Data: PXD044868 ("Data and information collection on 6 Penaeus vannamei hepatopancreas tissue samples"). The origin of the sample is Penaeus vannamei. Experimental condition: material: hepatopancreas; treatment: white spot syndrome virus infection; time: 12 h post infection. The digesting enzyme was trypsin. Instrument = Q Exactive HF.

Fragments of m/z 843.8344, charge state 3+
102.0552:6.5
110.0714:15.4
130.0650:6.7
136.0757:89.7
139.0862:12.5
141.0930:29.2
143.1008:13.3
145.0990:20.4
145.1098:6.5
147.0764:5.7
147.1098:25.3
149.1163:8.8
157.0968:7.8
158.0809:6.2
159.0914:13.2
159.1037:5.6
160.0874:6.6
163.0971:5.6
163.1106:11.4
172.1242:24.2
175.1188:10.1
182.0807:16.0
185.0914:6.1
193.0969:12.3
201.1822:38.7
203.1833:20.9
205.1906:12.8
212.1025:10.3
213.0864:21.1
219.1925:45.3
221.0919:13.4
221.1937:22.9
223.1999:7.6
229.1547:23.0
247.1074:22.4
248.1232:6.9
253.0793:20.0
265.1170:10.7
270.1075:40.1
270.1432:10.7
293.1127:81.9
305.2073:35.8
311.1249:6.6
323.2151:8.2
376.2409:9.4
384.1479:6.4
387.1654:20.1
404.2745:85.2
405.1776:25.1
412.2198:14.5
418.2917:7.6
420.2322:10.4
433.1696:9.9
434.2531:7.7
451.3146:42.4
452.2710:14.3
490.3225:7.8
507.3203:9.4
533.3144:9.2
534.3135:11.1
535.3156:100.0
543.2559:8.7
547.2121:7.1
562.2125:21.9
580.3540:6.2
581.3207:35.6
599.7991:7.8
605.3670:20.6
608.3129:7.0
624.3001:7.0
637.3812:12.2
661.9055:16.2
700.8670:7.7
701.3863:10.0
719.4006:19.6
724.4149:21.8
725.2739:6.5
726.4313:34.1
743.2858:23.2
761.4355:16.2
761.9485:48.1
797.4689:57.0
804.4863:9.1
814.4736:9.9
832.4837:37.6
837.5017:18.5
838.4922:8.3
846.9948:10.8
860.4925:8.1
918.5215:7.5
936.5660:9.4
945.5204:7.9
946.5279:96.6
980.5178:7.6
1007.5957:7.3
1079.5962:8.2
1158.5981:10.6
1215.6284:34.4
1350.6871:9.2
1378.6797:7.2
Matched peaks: 451.3146 -> y1 +K[+304.2054], 580.3540 -> y2 +E, 637.3812 -> y3 +G, 724.4149 -> y4 +S, 837.5017 -> y5 +I, 936.5660 -> y6 +V, 1007.5957 -> y7 +A, 832.4837 -> y13^2, 434.2531 -> b1 +[+304.2054]-E, 490.3225 -> b3^2 +K[+304.2054]I, 605.3670 -> b5^2 +TE, 661.9055 -> b6^2 +L, 726.4313 -> b7^2 +E, 761.9485 -> b8^2 +A, 797.4689 -> b9^2 +A, 846.9948 -> b10^2 +V, 838.4922 -> b10-NH3^2, 102.0552 -> immonium E
Possible sequences:
* [+304.2054]-EK[+304.2054]ITELEAAVISGEK[+304.2054] | 99%
Mass error: -0.6 ppm
Bond coverage: 13 of 14
Precursor neutral mass: 2528.481 Da